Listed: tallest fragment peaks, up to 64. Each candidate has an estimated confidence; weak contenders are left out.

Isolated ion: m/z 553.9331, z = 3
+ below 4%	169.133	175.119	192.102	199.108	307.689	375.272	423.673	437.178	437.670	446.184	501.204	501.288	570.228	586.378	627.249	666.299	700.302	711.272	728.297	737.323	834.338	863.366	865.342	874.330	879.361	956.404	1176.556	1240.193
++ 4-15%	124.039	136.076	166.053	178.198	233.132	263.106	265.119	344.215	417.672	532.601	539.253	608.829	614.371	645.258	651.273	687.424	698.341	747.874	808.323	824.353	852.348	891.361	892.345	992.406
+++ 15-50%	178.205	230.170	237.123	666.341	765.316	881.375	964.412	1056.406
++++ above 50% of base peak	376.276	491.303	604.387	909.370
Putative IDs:
1) TYDRDNSGM(+15.99)IDK(+229.16) 99%
Elemental formula: C65[13C]4H111N18[15N]O26S | Monoisotopic mass: 1658.7773 Da | Share of listed intensity explained: 73% | Bonds covered: 8 of 11 | Neutral mass: 1658.777 Da | Residues whose order the peaks leave open: T1-Y2, D3-D5
Explained peaks: 136.08 [imm Y] | 230.17 [tag ion] | 237.12 [a2] | 265.12 [b2] | 376.28 [y1] | 417.67 [b7-H2O++] | 446.18 [b8-H2O++] | 491.30 [y2] | 501.20 [internal DRDN] | 532.60 [precursor-CH4SO+++] | 586.38 [y3-H2O] | 604.39 [y3] | 651.27 [b5] | 666.34 [y10-CH4SO++] | 687.42 [y4-CH4SO] | 698.34 [y10++] | 737.32 [a6] | 765.32 [b6] | 824.35 [a7] | 834.34 [b7-H2O] | 852.35 [b7] | 881.38 [a8] | 891.36 [b8-H2O] | 892.35 [b8-NH3] | 909.37 [b8] | 992.41 [b9-CH4SO] | 1056.41 [b9]

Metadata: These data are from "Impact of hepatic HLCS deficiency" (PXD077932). The biological material was derived from Mus musculus. The proteins were cleaved with trypsin. Fragment spectra were generated by HCD and measured on Orbitrap Fusion Lumos.